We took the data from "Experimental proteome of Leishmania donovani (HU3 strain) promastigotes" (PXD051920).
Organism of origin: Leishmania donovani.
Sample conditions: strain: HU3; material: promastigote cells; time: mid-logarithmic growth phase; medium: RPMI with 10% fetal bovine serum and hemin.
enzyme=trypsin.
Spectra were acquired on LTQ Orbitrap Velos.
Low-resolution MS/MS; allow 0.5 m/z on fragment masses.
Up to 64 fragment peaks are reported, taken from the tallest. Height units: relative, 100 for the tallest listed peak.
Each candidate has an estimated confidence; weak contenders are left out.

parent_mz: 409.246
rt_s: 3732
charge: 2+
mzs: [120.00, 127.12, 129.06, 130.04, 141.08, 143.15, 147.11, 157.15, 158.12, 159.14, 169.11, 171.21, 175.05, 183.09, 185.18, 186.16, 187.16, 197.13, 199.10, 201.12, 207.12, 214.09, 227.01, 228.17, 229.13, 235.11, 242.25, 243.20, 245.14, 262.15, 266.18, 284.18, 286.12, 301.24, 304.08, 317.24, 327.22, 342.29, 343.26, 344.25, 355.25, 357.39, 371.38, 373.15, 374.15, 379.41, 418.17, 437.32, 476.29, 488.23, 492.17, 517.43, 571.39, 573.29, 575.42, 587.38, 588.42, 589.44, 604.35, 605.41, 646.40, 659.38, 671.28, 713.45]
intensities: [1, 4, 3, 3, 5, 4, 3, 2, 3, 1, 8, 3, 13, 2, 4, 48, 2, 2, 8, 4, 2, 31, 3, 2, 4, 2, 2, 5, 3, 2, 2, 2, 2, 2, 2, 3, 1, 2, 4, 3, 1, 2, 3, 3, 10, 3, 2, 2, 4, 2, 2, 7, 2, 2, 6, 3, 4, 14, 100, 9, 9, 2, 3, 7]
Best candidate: NVSLSGIK (95%)
Modified residues: none
Chemical formula: C35H64N10O12
Monoisotopic mass: 816.4705 Da
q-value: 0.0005
Order taken from the database: N1-V2, L4-S5, G6-I7
Peak annotations: 129.06 is y1-H2O; 147.11 is y1; 186.16 is a2; 197.13 is b2-NH3; 214.09 is b2; 243.20 is y2-NH3; 284.18 is b3-NH3; 301.24 is b3; 317.24 is y3; 517.43 is y5; 587.38 is y6-NH3; 604.35 is y6; 605.41 is y6 iso1; 671.28 is b7